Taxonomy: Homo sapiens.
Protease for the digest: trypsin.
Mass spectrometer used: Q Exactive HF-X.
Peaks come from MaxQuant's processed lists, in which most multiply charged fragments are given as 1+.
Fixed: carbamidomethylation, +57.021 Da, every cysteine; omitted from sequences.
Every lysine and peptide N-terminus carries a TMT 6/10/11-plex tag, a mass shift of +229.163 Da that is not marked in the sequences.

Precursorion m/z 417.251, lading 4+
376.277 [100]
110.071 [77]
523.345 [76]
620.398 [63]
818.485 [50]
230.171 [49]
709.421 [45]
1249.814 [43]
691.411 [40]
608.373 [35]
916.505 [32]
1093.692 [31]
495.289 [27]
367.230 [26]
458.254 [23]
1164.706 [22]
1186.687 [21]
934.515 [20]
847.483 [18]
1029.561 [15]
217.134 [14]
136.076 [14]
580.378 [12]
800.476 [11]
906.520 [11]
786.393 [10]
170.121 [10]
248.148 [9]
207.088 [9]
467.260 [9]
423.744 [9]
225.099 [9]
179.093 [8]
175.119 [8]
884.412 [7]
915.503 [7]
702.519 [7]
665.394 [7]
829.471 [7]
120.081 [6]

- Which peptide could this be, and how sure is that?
    HQLTHSLPFK [0.99]

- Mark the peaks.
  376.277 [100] y1
110.071 [77] imm. H
523.345 [76] y2
620.398 [63] y3
818.485 [50] unknown
230.171 [49] whole tag
709.421 [45] b4
1249.814 [43] unknown
691.411 [40] b4-H2O
608.373 [35] b3
916.505 [32] unknown
1093.692 [31] unknown
495.289 [27] b2
367.230 [26] b1
458.254 [23] b6-H2O^2
1164.706 [22] unknown
1186.687 [21] unknown
934.515 [20] unknown
847.483 [18] unknown
1029.561 [15] b7-NH3
217.134 [14] unknown
136.076 [14] unknown
580.378 [12] a3
800.476 [11] unknown
906.520 [11] unknown
786.393 [10] unknown
170.121 [10] unknown
248.148 [9] b2^2
207.088 [9] int HS-H2O
467.260 [9] b6^2
423.744 [9] b5^2
225.099 [9] int HS
179.093 [8] unknown
175.119 [8] unknown
884.412 [7] unknown
915.503 [7] b6-H2O
702.519 [7] unknown
665.394 [7] unknown
829.471 [7] unknown
120.081 [6] imm. F

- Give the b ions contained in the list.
  b1, b2, b3, b4, b5 and b6.